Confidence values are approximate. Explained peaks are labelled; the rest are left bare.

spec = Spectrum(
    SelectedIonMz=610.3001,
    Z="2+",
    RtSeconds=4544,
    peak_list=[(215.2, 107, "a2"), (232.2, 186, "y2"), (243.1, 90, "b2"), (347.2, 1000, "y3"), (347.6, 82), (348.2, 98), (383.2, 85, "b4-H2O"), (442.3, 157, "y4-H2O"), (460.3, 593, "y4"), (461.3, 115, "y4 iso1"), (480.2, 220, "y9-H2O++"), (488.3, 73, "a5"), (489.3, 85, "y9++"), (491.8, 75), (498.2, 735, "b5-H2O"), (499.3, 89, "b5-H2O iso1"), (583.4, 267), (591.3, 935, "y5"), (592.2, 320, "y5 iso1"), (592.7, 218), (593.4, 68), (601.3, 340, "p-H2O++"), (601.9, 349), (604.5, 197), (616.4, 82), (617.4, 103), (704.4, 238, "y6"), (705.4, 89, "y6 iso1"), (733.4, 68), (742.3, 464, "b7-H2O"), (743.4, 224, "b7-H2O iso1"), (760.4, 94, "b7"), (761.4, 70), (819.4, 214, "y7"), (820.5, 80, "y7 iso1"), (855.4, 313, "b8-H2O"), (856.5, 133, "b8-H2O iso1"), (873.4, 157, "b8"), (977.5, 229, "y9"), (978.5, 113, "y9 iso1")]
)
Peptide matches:
* ELGTDIMIN[+0.9840]GR - very strong, 98%
Modified residues: deamidation on N9 | Elemental formula: C50H86N14O19S | Calculated monoisotopic mass: 1218.5914 Da | Precursor mass error: -4.7 ppm | Intensity explained: 82% | Species: Prymnesium parvum

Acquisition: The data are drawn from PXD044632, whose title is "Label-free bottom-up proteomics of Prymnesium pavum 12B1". Species of origin: Prymnesium parvum. Sample conditions: strain: 12B1; material: lyophilized cell pellet; extract: tryptic peptides (urea/SDS lysate). Digestion of the proteins employed trypsin. Which instrument and fragmentation? Orbitrap Fusion and CID. Fragment m/z values are accurate only to about 0.5.